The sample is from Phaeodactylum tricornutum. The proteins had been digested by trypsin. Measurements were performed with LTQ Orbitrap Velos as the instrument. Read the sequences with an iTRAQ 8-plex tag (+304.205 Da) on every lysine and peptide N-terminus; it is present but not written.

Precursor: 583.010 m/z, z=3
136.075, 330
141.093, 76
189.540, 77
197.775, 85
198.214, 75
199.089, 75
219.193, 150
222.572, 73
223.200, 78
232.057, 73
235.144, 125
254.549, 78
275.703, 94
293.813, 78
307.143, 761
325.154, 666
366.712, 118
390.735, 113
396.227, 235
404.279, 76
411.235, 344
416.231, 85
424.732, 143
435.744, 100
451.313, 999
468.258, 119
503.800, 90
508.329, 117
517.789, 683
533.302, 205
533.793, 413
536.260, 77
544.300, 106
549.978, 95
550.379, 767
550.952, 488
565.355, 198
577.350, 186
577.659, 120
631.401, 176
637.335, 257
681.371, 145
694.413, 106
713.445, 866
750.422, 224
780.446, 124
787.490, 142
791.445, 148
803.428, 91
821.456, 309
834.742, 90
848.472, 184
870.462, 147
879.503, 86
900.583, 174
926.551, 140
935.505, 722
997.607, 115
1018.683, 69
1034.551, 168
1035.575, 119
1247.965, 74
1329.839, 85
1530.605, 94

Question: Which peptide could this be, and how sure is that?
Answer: GTSSIANVYVK
Chance of being right: 99%
Alternatives: nothing close

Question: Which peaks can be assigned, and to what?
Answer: 451.313 is y1, 550.379 is y2, 713.445 is y3, 926.551 is y5, 637.335 is b4, 750.422 is b5, 821.456 is b6, 935.505 is b7, 1034.551 is b8, 136.075 is imm. Y

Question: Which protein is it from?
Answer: Uncharacterized protein (PTTT1_LOCUS55555, A0A8J9X804), residues 315 to 325.

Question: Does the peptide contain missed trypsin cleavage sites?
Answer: It has none.

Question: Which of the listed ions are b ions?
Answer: b4, b5, b6, b7 and b8.